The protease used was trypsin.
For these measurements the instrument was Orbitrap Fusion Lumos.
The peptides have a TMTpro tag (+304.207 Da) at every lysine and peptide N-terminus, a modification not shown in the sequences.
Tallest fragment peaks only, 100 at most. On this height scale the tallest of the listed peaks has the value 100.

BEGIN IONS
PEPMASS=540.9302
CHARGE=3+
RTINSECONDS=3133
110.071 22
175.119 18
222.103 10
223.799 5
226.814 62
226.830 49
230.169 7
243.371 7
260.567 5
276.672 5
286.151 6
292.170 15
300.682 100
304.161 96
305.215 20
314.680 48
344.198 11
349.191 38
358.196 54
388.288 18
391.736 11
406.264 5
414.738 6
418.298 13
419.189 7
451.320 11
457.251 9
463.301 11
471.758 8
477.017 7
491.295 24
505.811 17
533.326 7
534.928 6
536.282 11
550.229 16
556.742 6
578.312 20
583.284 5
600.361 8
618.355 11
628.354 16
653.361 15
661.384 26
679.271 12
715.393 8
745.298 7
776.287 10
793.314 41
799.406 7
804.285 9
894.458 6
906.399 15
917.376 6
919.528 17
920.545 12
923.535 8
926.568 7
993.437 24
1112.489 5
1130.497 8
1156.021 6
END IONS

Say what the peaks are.
175.119: y1 | 304.161: y2 | 419.189: y3 | 550.229: y4 | 679.271: y5 | 793.314: y6 | 906.399: y7 | 993.437: y8 | 1130.497: y9 | 491.295: b1 | 628.354: b2 | 314.680: b2(2+) | 358.196: b3(2+) | 414.738: b4(2+) | 471.758: b5(2+) | 536.282: b6(2+) | 286.151: y2-H2O | 776.287: y6-NH3 | 1112.489: y9-H2O | 556.742: y9-H2O(2+) | 349.191: b3-H2O(2+) | 463.301: a1 | 600.361: a2 | 534.928: parent-H2O(3+) | 110.071: imm H | 305.215: tag ion

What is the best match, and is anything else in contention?
WHSLNEMDER (99%)

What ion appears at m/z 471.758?
Identity of m/z 471.758: b5(2+) - the first 5 residues (WHSLN), charge 2+.